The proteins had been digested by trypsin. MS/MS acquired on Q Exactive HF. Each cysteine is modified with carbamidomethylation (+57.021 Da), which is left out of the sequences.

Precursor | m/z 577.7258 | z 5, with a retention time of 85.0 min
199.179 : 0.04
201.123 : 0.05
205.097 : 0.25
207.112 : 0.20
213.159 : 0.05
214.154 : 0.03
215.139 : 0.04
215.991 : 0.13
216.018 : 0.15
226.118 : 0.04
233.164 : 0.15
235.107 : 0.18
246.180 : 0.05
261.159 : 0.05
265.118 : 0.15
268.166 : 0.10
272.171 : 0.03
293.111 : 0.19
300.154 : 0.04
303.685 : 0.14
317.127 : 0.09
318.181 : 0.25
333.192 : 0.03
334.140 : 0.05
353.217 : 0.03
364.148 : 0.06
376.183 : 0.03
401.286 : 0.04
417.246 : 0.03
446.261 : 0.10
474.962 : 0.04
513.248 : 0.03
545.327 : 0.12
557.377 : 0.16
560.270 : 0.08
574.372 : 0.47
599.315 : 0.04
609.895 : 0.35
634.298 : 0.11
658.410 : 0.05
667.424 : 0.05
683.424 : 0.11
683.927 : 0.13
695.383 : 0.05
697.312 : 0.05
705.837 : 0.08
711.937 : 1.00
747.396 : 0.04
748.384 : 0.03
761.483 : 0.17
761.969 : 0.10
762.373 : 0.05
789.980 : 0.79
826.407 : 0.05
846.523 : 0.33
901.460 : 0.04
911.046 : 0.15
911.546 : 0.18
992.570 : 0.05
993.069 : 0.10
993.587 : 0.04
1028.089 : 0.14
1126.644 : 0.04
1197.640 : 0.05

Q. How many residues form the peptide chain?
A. Number of residues: 27.

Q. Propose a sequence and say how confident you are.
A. GFIVGCPVAYELGVGFAPVRKPGKLPR - near certain, 99%

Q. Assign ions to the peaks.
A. 205.097 -> b2, 207.112 -> int. AY-CO, 213.159 -> int. IV, 233.164 -> int. FI-CO, 235.107 -> int. AY, 261.159 -> int. FI, 265.118 -> int. YE-CO, 268.166 -> int. PVA, 272.171 -> y2, 293.111 -> int. YE, 300.154 -> int. ELG, 317.127 -> int. VGC, 318.181 -> b3, 364.148 -> int. AYE, 417.246 -> b4, 474.962 -> y13+++, 560.270 -> int. PVAYE, 574.372 -> y10++, 609.895 -> y11++, 634.298 -> b6, 667.424 -> y6, 683.424 -> y12++, 683.927 -> y12++ iso1, 711.937 -> y13++, 789.980 -> y15++, 846.523 -> y16++, 901.460 -> b9, 911.046 -> y17++, 911.546 -> y17++ iso1, 992.570 -> y18++, 993.069 -> y18++ iso1, 1028.089 -> y19++

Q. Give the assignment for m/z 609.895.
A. m/z 609.895 is labelled y11++, which refers to the last 11 residues (APVRKPGKLPR), charge 2+.

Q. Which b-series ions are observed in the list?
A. b2, b3, b4, b6 and b9.